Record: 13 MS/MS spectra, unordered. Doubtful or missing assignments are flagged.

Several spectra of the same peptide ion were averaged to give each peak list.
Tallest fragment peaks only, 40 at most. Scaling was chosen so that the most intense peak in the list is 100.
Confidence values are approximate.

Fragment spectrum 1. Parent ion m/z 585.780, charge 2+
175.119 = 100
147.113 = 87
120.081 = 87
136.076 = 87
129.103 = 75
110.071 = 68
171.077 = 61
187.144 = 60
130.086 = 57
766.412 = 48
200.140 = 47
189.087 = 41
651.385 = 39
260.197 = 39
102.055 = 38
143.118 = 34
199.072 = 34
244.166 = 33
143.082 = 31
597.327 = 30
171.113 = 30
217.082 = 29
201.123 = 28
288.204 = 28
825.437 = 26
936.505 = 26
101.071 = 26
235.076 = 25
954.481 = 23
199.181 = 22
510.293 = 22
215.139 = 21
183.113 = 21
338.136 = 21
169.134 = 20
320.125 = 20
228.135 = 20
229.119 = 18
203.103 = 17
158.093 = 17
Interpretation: N[Deamidated]TEDLSSYLK
Est. probability: 99%
Formula: C50H79N11O21; Bonds covered: 6 of 9
Marked peaks: 102.055 (imm(E)); 129.103 (y1-H2O); 130.086 (y1-NH3); 136.076 (imm(Y)); 147.113 (y1); 189.087 (a2); 199.072 (b2-H2O); 217.082 (b2); 260.197 (y2); 320.125 (int. SSY-H2O); 338.136 (int. SSY); 510.293 (y4); 597.327 (y5); 825.437 (y7); 954.481 (y8)

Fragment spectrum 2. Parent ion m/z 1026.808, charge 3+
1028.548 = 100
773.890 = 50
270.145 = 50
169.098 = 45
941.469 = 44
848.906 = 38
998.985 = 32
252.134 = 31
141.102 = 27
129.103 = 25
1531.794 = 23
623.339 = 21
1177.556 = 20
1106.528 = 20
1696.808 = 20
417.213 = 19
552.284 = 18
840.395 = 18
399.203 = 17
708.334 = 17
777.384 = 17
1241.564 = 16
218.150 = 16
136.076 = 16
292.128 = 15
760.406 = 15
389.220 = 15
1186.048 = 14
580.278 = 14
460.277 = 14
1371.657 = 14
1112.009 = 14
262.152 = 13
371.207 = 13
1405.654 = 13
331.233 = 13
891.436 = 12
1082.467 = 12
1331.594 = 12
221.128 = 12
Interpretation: PATFYQMQDN[Deamidated]GKPVEGHASQMHYELAK
Est. probability: 99%
Formula: C135H200N36O43S2; Bonds covered: 17 of 26
Marked peaks: 129.103 (y1-H2O); 136.076 (imm(Y)); 141.102 (a2); 169.098 (b2); 218.150 (y2); 252.134 (b3-H2O); 270.145 (b3); 292.128 (int. YQ); 331.233 (y3); 389.220 (a4); 399.203 (b4-H2O); 417.213 (b4); 460.277 (y4); 552.284 (a5); 580.278 (b5); 623.339 (y5); 708.334 (b6); 760.406 (y6); 840.395 (y15-NH3^2); 848.906 (y15^2); 891.436 (y7); 941.469 (y17^2); 998.985 (y18^2); 1082.467 (b9); 1106.528 (y9); 1112.009 (y20-NH3^2); 1177.556 (y10); 1186.048 (y21^2); 1241.564 (y22-NH3^2); 1331.594 (y23^2); 1371.657 (y12); 1696.808 (y15)

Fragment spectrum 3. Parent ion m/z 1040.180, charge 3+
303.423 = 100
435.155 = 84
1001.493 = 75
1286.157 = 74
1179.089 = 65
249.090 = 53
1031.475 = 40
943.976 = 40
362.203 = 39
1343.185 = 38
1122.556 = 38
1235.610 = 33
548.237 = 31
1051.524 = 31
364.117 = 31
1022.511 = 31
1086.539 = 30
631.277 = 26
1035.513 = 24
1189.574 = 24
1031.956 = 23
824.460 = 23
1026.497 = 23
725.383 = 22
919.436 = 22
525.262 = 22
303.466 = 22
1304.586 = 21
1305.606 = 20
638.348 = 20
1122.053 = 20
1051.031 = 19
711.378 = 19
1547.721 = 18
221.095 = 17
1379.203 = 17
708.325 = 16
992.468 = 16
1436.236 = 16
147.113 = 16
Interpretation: M[Oxidation]TDALTLNAAVNNLLN[Deamidated]KDYSDVSLYSAGK
Est. probability: 65%
Other possibilities: M[Oxidation]TDALTLNAAVN[Deamidated]NLLNKDYSDVSLYSAGK - 25%; M[Oxidation]TDALTLNAAVNN[Deamidated]LLNKDYSDVSLYSAGK - 5%
The fragments leave the site open.
Marked peaks (first sequence): 147.113 (y1); 221.095 (a2); 249.090 (b2); 362.203 (y4); 364.117 (b3); 435.155 (b4); 525.262 (y5); 548.237 (b5); 631.277 (b6-H2O); 638.348 (y6); 708.325 (y13-NH3^2); 725.383 (y7); 824.460 (y8); 992.468 (y18-H2O^2); 1001.493 (y18^2); 1026.497 (y10); 1051.031 (y19^2); 1051.524 (y19^2 iso1); 1086.539 (y20^2); 1122.053 (y21^2); 1122.556 (y21^2 iso1); 1179.089 (y22^2); 1189.574 (y11); 1235.610 (y23^2); 1286.157 (y24^2); 1304.586 (y12); 1305.606 (y12 iso1); 1547.721 (y14)

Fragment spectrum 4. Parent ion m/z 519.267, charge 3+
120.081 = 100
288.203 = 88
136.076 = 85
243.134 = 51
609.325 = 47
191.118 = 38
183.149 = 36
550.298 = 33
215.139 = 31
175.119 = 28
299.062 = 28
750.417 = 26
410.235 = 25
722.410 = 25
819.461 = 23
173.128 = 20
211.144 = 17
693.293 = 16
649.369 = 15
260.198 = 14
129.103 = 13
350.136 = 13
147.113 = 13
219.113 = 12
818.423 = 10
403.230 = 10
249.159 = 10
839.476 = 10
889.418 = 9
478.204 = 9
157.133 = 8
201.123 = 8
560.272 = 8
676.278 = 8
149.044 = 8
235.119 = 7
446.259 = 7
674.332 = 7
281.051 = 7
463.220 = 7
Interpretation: NTPHGDAITVFDLR
Est. probability: 99%
Formula: C68H106N20O22; Bonds covered: 7 of 13
Marked peaks: 120.081 (imm(F)); 175.119 (y1); 288.203 (y2); 403.230 (y3); 463.220 (int. TVFD); 478.204 (int. PHGDA); 550.298 (y4); 649.369 (y5); 693.293 (b7); 750.417 (y6); 889.418 (b9-H2O)

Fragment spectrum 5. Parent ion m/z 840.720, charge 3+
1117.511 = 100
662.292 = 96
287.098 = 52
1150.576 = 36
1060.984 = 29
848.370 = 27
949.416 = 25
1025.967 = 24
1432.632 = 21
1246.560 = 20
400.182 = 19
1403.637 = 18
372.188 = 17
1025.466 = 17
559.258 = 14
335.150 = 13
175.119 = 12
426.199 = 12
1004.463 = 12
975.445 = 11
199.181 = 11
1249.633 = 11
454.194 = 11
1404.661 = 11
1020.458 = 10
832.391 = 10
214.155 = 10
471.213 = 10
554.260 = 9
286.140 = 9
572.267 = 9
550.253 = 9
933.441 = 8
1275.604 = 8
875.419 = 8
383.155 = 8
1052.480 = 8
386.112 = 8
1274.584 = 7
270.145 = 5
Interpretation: N[Deamidated]GNLATASTEKWEPATWPTEC[Carbamidomethyl]R
Est. probability: 80%
Other possibilities: NGN[Deamidated]LATASTEKWEPATWPTEC[Carbamidomethyl]R - 20%
The fragments leave the site open.
Marked peaks (first sequence): 175.119 (y1); 270.145 (int. PAT); 287.098 (b3); 335.150 (y2); 372.188 (a4); 383.155 (b4-NH3); 400.182 (b4); 454.194 (b5-NH3); 471.213 (b5); 550.253 (y9-H2O^2); 554.260 (b6-H2O); 559.258 (y9^2); 572.267 (b6); 662.292 (y5); 848.370 (y6); 949.416 (y7); 1020.458 (y8); 1025.466 (y17^2); 1025.967 (y17^2 iso1); 1052.480 (y18-NH3^2); 1060.984 (y18^2); 1117.511 (y9); 1246.560 (y10); 1274.584 (b12); 1275.604 (b12 iso1); 1403.637 (b13); 1404.661 (b13 iso1); 1432.632 (y11)

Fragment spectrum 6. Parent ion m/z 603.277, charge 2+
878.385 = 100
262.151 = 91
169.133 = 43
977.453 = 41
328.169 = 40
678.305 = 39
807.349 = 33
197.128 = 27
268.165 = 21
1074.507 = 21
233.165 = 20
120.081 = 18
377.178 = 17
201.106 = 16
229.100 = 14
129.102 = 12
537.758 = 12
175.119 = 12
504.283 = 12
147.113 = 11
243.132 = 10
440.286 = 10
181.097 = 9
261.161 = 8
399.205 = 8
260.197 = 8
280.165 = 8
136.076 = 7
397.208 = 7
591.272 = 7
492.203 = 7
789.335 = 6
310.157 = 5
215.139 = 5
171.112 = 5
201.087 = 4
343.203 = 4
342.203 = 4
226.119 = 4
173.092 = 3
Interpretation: MPVAESVDDSR
Est. probability: 99%
Formula: C48H80N14O20S; Bonds covered: 10 of 10
Marked peaks: 169.133 (int. PV-CO); 171.112 (int. VA); 173.092 (int. AE-CO); 175.119 (y1); 197.128 (int. PV); 201.087 (int. AE); 201.106 (a2); 229.100 (b2); 262.151 (y2); 268.165 (int. PVA); 310.157 (b3-H2O); 328.169 (b3); 377.178 (y3); 397.208 (int. PVAE); 399.205 (b4); 492.203 (y4); 537.758 (y10^2); 591.272 (y5); 678.305 (y6); 789.335 (y7-H2O); 807.349 (y7); 878.385 (y8); 977.453 (y9); 1074.507 (y10)

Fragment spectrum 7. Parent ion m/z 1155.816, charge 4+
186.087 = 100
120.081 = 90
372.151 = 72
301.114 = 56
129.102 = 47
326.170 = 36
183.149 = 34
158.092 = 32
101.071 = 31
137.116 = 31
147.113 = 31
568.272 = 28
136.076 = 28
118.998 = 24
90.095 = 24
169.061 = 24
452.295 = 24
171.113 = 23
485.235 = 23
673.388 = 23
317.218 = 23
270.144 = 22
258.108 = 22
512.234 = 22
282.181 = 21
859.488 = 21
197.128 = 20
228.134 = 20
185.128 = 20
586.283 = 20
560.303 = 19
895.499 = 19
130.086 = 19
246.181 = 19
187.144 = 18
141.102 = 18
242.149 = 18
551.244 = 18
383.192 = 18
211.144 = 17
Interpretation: NADALTLQAPAQRVTLELSGCPIDADGFC[Carbamidomethyl]PMDKFDSVLNEAVK
Est. probability: 90%
Formula: C199H319N53O67S3; Bonds covered: 11 of 42
Marked peaks: 101.071 (imm(Q)); 120.081 (imm(F)); 129.102 (y1-H2O); 130.086 (y1-NH3); 147.113 (y1); 158.092 (a2); 169.061 (b2-NH3); 171.113 (int. AV); 183.149 (int. PI-CO); 185.128 (int. AL); 186.087 (b2); 211.144 (int. PI); 228.134 (int. LN); 242.149 (int. LQ); 246.181 (y2); 258.108 (int. ADA); 301.114 (b3); 317.218 (y3); 326.170 (int. PID); 372.151 (b4); 485.235 (b5); 512.234 (int. PIDAD); 560.303 (y5); 568.272 (b6-H2O); 586.283 (b6); 673.388 (y6); 859.488 (y8)

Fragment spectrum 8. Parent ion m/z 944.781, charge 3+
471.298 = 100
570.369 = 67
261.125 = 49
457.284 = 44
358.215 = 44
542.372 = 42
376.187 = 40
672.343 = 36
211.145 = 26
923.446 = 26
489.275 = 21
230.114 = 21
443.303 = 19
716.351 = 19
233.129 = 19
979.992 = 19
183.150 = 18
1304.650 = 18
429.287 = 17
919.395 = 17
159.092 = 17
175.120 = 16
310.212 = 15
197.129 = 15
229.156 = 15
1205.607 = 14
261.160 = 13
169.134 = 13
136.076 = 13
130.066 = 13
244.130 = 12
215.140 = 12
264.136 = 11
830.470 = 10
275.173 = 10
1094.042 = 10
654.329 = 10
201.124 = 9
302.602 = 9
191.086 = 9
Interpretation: MSANENNLIWIDLEMTGLDPERDR
Est. probability: 60%
Other possibilities: something unlisted - 40%
Marked peaks: 159.092 (imm(W)); 175.120 (y1); 191.086 (a2); 654.329 (y5-H2O); 672.343 (y5); 716.351 (y12^2); 923.446 (y15^2); 979.992 (y16^2)

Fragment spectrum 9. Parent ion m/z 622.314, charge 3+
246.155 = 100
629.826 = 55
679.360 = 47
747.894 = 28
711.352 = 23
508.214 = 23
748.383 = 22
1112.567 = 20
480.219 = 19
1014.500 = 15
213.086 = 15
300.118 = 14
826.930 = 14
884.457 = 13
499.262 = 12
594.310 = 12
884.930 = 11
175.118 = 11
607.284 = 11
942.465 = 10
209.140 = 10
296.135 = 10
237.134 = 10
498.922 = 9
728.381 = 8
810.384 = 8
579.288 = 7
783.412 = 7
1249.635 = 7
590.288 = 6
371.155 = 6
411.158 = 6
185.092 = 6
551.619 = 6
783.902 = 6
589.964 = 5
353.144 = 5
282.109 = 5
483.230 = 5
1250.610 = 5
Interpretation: PDSAHVASASTIPNRDAR
Est. probability: 99%
Formula: C76H125N27O28; Bonds covered: 10 of 17
Marked peaks: 175.118 (y1); 185.092 (a2); 209.140 (int. HV-CO); 213.086 (b2); 237.134 (int. HV); 246.155 (y2); 282.109 (b3-H2O); 296.135 (int. SAH); 300.118 (b3); 353.144 (b4-H2O); 371.155 (b4); 411.158 (int. DSAH); 480.219 (a5); 483.230 (int. PNRD); 508.214 (b5); 551.619 (y16^3); 579.288 (a6); 589.964 (y17^3); 590.288 (y17^3 iso1); 594.310 (y11^2); 607.284 (b6); 629.826 (y12^2); 679.360 (y13^2); 711.352 (y6-NH3); 728.381 (y6); 747.894 (y14^2); 783.412 (y15^2); 783.902 (y15^2 iso1); 810.384 (b16^2); 826.930 (y16^2)

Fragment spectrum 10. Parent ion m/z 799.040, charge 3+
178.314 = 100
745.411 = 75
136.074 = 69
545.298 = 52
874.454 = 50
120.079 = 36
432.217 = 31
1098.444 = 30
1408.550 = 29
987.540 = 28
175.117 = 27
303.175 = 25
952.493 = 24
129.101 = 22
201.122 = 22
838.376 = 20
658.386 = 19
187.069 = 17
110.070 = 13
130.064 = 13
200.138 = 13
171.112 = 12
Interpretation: N[Deamidated]AVENHFDTSYELESLLEQR
Est. probability: 85%
Other possibilities: something unlisted - 15%
Formula: C103H155N27O39; Bonds covered: 9 of 19
Marked peaks: 110.070 (imm(H)); 120.079 (imm(F)); 136.074 (imm(Y)); 171.112 (int. AV); 175.117 (y1); 187.069 (b2); 201.122 (int. SL); 303.175 (y2); 432.217 (y3); 545.298 (y4); 658.386 (y5); 745.411 (y6); 874.454 (y7); 987.540 (y8); 1098.444 (b10-H2O); 1408.550 (b12)

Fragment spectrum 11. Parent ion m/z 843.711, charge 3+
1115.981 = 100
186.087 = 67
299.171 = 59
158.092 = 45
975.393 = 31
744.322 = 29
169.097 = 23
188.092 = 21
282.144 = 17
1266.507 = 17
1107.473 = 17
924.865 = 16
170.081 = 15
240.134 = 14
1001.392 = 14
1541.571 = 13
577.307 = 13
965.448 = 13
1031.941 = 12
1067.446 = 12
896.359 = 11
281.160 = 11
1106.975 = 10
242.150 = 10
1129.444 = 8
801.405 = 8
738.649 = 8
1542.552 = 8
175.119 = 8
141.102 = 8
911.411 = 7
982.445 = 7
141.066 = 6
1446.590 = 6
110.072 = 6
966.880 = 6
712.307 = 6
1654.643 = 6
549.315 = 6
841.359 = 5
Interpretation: NALPAITGHIC[Carbamidomethyl]DHQC[Carbamidomethyl]QYNC[Carbamidomethyl]TR
Est. probability: 99%
Formula: C103H161N35O34S3; Bonds covered: 14 of 20
Marked peaks: 110.072 (imm(H)); 141.102 (int. PA-CO); 158.092 (a2); 169.097 (int. PA); 175.119 (y1); 186.087 (b2); 281.160 (b3-H2O); 282.144 (b3-NH3); 299.171 (b3); 577.307 (int. PAITGH); 744.322 (y18^3); 841.359 (y6); 896.359 (y13^2); 924.865 (y14^2); 966.880 (y15-NH3^2); 975.393 (y15^2); 1001.392 (y7); 1031.941 (y16^2); 1067.446 (y17^2); 1106.975 (y18-H2O^2); 1107.473 (y18-NH3^2); 1115.981 (y18^2); 1129.444 (y8); 1266.507 (y9); 1541.571 (y11); 1542.552 (y11 iso1); 1654.643 (y12)

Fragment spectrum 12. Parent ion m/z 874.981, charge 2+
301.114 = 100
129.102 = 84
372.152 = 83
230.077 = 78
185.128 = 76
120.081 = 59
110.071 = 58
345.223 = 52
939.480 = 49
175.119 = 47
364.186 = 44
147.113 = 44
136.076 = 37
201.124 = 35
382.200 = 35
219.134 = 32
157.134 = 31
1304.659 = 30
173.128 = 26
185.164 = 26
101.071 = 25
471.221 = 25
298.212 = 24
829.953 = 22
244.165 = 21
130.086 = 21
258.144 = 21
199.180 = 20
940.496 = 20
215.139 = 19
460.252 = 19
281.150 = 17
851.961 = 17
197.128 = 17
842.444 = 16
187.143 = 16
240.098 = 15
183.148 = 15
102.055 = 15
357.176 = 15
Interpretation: NDAAVLLVDHQAGLLSL
Est. probability: 90%
Formula: C77H129N21O25; Bonds covered: 6 of 16
Marked peaks: 101.071 (imm(Q)); 110.071 (imm(H)); 201.124 (y2-H2O); 219.134 (y2); 230.077 (b2); 301.114 (b3); 357.176 (int. DAAV); 372.152 (b4); 471.221 (b5); 1304.659 (b13)

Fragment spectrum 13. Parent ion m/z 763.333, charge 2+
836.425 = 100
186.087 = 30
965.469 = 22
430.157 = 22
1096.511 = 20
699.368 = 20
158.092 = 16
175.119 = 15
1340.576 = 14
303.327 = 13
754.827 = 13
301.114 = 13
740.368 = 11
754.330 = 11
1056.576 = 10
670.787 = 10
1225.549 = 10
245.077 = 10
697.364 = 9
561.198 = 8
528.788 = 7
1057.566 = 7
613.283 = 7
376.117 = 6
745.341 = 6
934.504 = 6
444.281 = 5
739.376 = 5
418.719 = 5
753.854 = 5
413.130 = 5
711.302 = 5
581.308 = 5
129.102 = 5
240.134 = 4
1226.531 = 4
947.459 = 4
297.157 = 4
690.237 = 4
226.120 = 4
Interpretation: NADEMEPGTYKDR
Est. probability: 99%
Formula: C62H96N18O25S; Bonds covered: 8 of 12
Marked peaks: 158.092 (a2); 175.119 (y1); 186.087 (b2); 245.077 (int. DE); 301.114 (b3); 376.117 (int. DEM); 413.130 (b4-NH3); 418.719 (y7^2); 430.157 (b4); 561.198 (b5); 581.308 (y4); 613.283 (y10^2); 670.787 (y11^2); 690.237 (b6); 739.376 (y6); 754.330 (parent-H2O^2); 754.827 (parent-NH3^2); 836.425 (y7); 947.459 (y8-H2O); 965.469 (y8); 1096.511 (y9); 1225.549 (y10); 1340.576 (y11)

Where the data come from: The sample originates from Escherichia coli. Ions fragmented via HCD.